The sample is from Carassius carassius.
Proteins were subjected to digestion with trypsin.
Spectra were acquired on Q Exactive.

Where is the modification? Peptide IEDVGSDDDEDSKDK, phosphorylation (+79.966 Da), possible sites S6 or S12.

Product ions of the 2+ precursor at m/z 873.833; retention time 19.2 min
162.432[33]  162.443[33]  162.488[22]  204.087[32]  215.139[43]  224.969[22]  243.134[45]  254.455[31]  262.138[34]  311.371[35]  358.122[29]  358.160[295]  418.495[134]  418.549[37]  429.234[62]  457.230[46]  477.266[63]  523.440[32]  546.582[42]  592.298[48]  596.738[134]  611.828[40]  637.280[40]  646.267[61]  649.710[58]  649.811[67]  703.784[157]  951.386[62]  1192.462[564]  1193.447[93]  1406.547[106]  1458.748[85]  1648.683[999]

The residue carrying it is S6: IEDVGS(+79.97)DDDEDSKDK. The ions y4+ at 477.266, y5+ at 592.298 and y8+ at 951.386 fit S6 and not S12.

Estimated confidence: 99%
Fragment assignments: 1192.462 y11-H3PO4+ | 358.160 b3+ | 703.784 y13-H3PO4++ | 596.738 y11-H3PO4++ | 1406.547 y13-H3PO4+ | 477.266 y4+ | 429.234 a4+ | 951.386 y8+ | 646.267 y12-H3PO4++ | 592.298 y5+ | 457.230 b4+ | 243.134 b2+ | 215.139 a2+ | 262.138 y2+